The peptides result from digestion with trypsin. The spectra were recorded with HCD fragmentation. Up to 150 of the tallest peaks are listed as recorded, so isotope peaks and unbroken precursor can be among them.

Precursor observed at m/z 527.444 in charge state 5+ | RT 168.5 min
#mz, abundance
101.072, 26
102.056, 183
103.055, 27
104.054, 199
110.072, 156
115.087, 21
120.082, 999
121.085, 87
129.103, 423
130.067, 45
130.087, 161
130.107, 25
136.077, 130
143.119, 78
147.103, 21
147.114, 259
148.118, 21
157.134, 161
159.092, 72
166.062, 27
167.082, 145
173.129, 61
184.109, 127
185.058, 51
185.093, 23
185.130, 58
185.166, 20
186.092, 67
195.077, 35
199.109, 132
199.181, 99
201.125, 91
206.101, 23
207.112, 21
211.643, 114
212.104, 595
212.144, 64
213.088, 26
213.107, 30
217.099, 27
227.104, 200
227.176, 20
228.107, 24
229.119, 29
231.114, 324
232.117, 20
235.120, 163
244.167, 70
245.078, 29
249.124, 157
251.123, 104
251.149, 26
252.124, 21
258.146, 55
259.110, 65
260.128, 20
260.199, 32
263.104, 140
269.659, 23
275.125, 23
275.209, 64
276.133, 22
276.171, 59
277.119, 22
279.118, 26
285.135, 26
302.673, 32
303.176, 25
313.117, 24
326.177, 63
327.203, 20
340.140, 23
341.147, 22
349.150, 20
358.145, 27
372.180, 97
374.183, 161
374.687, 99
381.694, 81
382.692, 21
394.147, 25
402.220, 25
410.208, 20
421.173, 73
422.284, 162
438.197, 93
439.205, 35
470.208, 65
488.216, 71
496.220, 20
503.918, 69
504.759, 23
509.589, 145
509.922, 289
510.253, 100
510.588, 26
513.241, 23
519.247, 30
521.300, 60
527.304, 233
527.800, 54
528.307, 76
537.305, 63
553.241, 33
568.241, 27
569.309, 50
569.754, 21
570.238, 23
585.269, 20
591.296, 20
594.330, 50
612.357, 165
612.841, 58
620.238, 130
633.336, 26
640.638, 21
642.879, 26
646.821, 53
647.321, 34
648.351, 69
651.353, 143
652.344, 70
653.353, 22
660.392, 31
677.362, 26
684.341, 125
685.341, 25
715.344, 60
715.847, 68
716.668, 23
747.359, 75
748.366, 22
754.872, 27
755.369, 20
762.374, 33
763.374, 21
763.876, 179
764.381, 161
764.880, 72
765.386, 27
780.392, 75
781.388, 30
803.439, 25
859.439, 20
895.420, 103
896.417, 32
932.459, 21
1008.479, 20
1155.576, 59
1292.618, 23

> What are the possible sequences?
EFPNPEMFDPHHFLDEGGN(deam)FKK 99%

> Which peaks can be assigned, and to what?
102.06 -> a1 | 104.05 -> Imm-M | 110.07 -> Imm-H | 120.08 -> Imm-F | 121.09 -> Imm-F 13C | 129.10 -> y1-18 | 130.09 -> y1-17 | 130.11 -> y1-18 13C | 147.11 -> y1 | 148.12 -> y1 13C | 211.64 -> y3^2 | 212.14 -> y3^2 13C | 249.12 -> a2 | 259.11 -> b2-18 | 275.21 -> y2 | 277.12 -> b2 | 326.18 -> y6^2 | 341.15 -> int. NPE | 358.15 -> int. PEM | 372.18 -> int. PHH | 381.69 -> y7-18^2 | 394.15 -> int. MFD | 438.20 -> int. PNPE | 439.21 -> int. PNPE 13C | 470.21 -> b4-18 | 488.22 -> b4 | 504.76 -> y9^2 | 509.59 -> y13^3 | 519.25 -> int. PHHF | 537.31 -> y4 | 568.24 -> b5-17 | 585.27 -> b5 | 594.33 -> y5 | 620.24 -> int. PEMFD | 640.64 -> y16^3 | 646.82 -> y11^2 | 647.32 -> y11^2 13C | 651.35 -> y6 | 715.34 -> y12^2 | 715.85 -> y12^2 13C | 747.36 -> int. PHHFLD | 748.37 -> int. PHHFLD 13C | 754.87 -> y13-18^2 | 755.37 -> y13-18^2 13C | 762.37 -> y7-18 | 763.37 -> y7-18 13C | 763.88 -> y13^2 | 764.38 -> y13^2 13C | 764.88 -> y13^2 13C2 | 765.39 -> y13^2 13C3 | 780.39 -> y7 | 781.39 -> y7 13C | 895.42 -> y8 | 896.42 -> y8 13C | 1155.58 -> y10

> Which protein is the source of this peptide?
Cytochrome P450 2C9 (CYP2C9, P11712), residues 400 to 421.

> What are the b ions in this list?
b2, b4 and b5.

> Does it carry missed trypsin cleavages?
Missed cleavages: 1; C-terminal to K21.

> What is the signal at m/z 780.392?
The ion at m/z 780.392 is y7, corresponding to the last 7 residues (EGGNFKK), charge 1+.